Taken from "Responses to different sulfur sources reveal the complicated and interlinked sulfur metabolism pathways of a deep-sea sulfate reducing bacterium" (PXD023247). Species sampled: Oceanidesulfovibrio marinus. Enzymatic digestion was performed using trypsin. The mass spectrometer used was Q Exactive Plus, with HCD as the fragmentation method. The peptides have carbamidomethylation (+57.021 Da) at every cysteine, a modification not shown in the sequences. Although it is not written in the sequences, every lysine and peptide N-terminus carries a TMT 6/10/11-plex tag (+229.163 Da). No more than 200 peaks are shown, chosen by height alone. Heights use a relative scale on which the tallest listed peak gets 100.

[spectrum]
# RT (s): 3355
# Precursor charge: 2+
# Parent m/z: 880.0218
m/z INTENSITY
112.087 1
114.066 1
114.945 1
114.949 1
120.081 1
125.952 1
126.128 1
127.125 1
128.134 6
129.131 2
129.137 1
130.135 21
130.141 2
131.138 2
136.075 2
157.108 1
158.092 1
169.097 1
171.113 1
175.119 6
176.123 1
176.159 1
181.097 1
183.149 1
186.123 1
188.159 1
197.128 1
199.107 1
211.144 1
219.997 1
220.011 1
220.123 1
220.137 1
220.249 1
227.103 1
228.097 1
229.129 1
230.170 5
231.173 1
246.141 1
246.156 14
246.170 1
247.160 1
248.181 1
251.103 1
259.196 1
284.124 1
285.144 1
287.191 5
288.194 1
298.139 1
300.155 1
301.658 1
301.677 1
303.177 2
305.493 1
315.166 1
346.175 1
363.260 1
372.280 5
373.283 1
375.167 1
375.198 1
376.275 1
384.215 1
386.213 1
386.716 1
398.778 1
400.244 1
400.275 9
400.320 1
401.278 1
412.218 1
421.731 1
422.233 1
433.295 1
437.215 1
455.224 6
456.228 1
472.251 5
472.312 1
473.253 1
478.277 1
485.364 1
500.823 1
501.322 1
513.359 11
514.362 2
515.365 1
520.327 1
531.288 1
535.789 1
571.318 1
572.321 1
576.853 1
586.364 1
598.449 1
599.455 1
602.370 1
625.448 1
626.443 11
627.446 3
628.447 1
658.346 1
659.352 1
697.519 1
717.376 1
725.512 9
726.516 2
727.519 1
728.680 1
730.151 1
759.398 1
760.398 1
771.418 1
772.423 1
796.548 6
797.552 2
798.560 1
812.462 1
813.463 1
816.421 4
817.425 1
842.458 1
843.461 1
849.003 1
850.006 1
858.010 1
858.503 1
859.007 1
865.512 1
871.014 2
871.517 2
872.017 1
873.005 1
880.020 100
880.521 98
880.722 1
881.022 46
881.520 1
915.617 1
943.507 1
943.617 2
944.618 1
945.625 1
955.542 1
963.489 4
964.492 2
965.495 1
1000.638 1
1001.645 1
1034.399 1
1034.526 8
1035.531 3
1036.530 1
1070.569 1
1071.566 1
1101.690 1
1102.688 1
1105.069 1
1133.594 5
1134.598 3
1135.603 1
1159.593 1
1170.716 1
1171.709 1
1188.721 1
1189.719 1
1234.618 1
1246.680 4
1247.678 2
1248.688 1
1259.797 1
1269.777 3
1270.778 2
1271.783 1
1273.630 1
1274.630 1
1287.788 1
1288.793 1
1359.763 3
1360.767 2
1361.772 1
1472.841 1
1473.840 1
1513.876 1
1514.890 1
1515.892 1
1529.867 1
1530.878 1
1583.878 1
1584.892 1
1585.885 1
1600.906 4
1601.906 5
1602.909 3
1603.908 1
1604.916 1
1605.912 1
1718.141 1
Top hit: GILLVAFGTSVPEAR (almost certain)
Modifications: only the fixed ones
Theoretical neutral mass: 1758.0243 Da
Explained intensity: 89%
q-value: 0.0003
Residues the ladder does not order: none
Ions assigned:
y1+	175.12
y2+	246.16
y3+	375.20
y4+	472.25
y5+	571.32
y6+	658.35
y7+	759.40
y8+	816.42
y9+	963.49
y10+	1034.53
y11+	1133.59
y12+	1246.68
y13+	1359.76
y14+	1472.84
b1+	287.19
b2+	400.28
b3+	513.36
b4+	626.44
b5+	725.51
b6+	796.55
b7+	943.62
b8+	1000.64
b9+	1101.69
b10+	1188.72
b11+	1287.79
b13+	1513.88
y1-H2O+	157.11
y1-NH3+	158.09
y2-NH3+	229.13
y4-NH3+	455.22
b10-H2O+	1170.72
b11-H2O+	1269.78
a1+	259.20
a2+	372.28
a3+	485.36
a4+	598.45
a5+	697.52
a7+	915.62
a11+	1259.80
p-H2O++	871.01
p++	880.02
int VA	171.11
int VP	197.13
int PE-CO	199.11
int PE	227.10
int PEA	298.14
R-NH3 immonium	112.09
F immonium	120.08
intact tag	230.17
reporter ion	126.13
reporter ion	127.13
reporter ion	128.13
reporter ion	129.13
reporter ion	129.14
reporter ion	130.14
reporter ion	130.14
reporter ion	131.14
y1+ M+1	176.12
intact tag M+1	231.17
y2+ M+1	247.16
b1+ M+1	288.19
a2+ M+1	373.28
b2+ M+1	401.28
y4-NH3+ M+1	456.23
y4+ M+1	473.25
b3+ M+1	514.36
b3+ M+2	515.37
y5+ M+1	572.32
a4+ M+1	599.46
b4+ M+1	627.45
b4+ M+2	628.45
y6+ M+1	659.35
b5+ M+1	726.52
b5+ M+2	727.52
y7+ M+1	760.40
b6+ M+1	797.55
b6+ M+2	798.56
y8+ M+1	817.43
p-H2O++ M+1	871.52
p-H2O++ M+2	872.02
p++ M+1	880.52
p++ M+2	881.02
p++ M+3	881.52
b7+ M+1	944.62
b7+ M+2	945.63
y9+ M+1	964.49
y9+ M+2	965.50
b8+ M+1	1001.65
y10+ M+1	1035.53
y10+ M+2	1036.53
b9+ M+1	1102.69
y11+ M+1	1134.60
y11+ M+2	1135.60
b10-H2O+ M+1	1171.71
b10+ M+1	1189.72
y12+ M+1	1247.68
y12+ M+2	1248.69
b11-H2O+ M+1	1270.78
b11-H2O+ M+2	1271.78
b11+ M+1	1288.79
y13+ M+1	1360.77
y13+ M+2	1361.77
y14+ M+1	1473.84
b13+ M+1	1514.89
b13+ M+2	1515.89